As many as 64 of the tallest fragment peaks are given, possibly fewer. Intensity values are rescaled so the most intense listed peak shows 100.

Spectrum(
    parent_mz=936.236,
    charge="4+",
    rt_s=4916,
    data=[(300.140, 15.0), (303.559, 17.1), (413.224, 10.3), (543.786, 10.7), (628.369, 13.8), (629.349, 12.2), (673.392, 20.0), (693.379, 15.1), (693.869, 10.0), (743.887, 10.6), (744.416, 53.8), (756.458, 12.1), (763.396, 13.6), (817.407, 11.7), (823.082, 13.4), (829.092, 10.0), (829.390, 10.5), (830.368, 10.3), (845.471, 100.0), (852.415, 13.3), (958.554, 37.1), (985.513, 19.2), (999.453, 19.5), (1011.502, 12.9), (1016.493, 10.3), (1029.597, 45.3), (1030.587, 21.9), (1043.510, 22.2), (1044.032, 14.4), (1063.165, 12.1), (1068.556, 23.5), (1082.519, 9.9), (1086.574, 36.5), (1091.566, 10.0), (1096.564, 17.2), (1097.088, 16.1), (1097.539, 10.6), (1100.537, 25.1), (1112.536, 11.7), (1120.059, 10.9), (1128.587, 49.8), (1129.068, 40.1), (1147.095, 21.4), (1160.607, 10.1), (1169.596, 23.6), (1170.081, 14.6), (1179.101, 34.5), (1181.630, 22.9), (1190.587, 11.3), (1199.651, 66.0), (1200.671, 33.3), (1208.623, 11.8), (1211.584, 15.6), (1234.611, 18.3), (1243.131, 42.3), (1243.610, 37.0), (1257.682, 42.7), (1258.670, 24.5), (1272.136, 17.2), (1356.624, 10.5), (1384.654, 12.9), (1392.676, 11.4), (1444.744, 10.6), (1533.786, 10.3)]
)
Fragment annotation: 300.140 -> int. PMA, 413.224 -> int. PMAI, 543.786 -> b10++, 628.369 -> b6, 629.349 -> y12++, 673.392 -> y6, 693.379 -> b12++, 693.869 -> y13-H2O++, 743.887 -> b13++, 744.416 -> y7, 763.396 -> b14-H2O++, 829.092 -> b22+++, 845.471 -> y8, 958.554 -> y9, 985.513 -> b9, 1029.597 -> y10, 1043.510 -> y19++, 1068.556 -> b10-H2O, 1086.574 -> b10, 1091.566 -> y20-NH3++, 1096.564 -> b20-H2O++, 1120.059 -> y21-NH3++, 1128.587 -> y21++, 1147.095 -> y22-CH4SO++, 1160.607 -> b21-H2O++, 1169.596 -> b21++, 1170.081 -> y22-H2O++, 1179.101 -> y22++, 1181.630 -> b11-H2O, 1199.651 -> b11, 1234.611 -> b22-NH3++, 1243.131 -> b22++, 1257.682 -> y12, 1272.136 -> y23++, 1392.676 -> b25++
Top hit: LGSELKLEDTLWTGLTDTHVQM(ox)PMAITAENLAVK (very likely, 90%)
Mods: oxidation on M22; Formula: C164H269N41O54S2; Calculated monoisotopic mass: 3740.9005 Da; Share of listed intensity explained: 65%; Bonds covered: 14 of 33; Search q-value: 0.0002; From protein: 3-ketoacyl-CoA thiolase, mitochondrial (ACAA2, Q3T0R7); Species: Bos taurus; Observed mass: 3740.915 Da; Stretches of unproven order: L1-K6, L7-D9, G14-L15, T16-Q21, P23-M24, E29-K34

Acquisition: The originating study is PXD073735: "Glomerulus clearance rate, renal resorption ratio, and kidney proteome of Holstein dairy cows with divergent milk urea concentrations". The sample under study is from Bos taurus. The sample: strain: German Holstein; material: kidney cortex and medulla; medium: total mixed ration, 15% crude protein. The digest was prepared with trypsin. Run on Q Exactive HF.